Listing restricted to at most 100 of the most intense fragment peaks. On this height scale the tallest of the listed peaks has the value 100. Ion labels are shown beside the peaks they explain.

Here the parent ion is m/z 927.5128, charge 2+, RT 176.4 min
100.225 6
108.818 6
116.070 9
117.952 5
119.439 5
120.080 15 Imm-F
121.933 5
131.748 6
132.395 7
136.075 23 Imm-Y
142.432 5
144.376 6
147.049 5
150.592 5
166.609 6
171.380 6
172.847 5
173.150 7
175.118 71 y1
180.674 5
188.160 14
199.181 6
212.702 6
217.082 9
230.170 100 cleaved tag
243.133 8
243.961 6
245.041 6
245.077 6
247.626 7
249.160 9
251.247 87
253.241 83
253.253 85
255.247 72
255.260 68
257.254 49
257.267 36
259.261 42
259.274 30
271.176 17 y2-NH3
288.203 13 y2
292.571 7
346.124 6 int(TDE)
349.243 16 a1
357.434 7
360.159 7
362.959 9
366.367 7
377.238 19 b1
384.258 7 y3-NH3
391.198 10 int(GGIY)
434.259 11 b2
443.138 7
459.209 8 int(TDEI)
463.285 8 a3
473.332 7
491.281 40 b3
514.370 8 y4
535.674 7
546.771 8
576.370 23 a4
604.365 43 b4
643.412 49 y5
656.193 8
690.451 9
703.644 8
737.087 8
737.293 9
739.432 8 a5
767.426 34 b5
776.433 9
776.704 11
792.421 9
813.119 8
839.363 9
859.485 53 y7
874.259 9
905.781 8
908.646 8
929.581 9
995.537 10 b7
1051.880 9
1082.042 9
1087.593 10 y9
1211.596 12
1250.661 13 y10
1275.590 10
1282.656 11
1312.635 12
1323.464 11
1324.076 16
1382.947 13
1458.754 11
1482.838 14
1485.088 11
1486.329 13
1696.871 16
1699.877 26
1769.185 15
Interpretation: [TMT6plex]-FGGIYIDTDEIILR, very strong, 99%
PTMs: a TMT 6/10/11-plex tag on the N-terminus | Calculated mass: 1853.0138 Da | Mass error: -1.5 ppm | Intensity explained: 35% | Bond coverage: 10 of 13 | Protein match: Alpha-1,4-N-acetylglucosaminyltransferase (MGAL_10B079203, A0A8B6DR14) | Protein's organism: Mytilus galloprovincialis | Measured neutral mass: 1853.011 Da

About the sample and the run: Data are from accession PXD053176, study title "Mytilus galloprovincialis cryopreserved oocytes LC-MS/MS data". The material is from Mytilus galloprovincialis. Sample details: material: oocytes; multiplexed conditions: seawater control, DMSO 1.5 M, ethylene glycol 1.5 M, each cryoprotectant with flash freezing or monitored slow freezing; fraction: 5. The proteins had been digested by trypsin. Instrument | LTQ Orbitrap Elite.